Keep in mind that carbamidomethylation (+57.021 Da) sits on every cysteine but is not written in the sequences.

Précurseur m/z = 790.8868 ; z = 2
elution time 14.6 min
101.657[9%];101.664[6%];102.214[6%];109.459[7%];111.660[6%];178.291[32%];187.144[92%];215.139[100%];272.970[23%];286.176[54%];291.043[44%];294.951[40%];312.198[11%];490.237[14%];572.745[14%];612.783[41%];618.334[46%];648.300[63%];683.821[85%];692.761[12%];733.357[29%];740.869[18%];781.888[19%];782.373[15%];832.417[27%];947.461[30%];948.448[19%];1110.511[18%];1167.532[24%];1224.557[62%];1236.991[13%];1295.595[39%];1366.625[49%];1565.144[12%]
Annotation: 490.237 y4+, 618.334 y5+ +K, 733.357 y6+ +D, 947.461 y8+ +DV, 1110.511 y9+ +Y, 1167.532 y10+ +G, 1224.557 y11+ +G, 612.783 y11++, 1295.595 y12+ +A, 648.300 y12++, 1366.625 y13+ +A, 683.821 y13++, 215.139 b2+ +TL, 286.176 b3+ +A, 187.144 a2+, 782.373 parent-NH3++
Ranked matches:
* TLAAGGYDVDKNNSR (0.99)
Mods: none
Measured neutral mass: 1579.759 Da

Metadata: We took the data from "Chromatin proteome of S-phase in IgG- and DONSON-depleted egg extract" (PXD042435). Sample species: Xenopus laevis. Recorded for this sample: material: egg extract replicating chromatin; fraction: band 10. The peptides result from digestion with trypsin. Instrument = Orbitrap Fusion Lumos.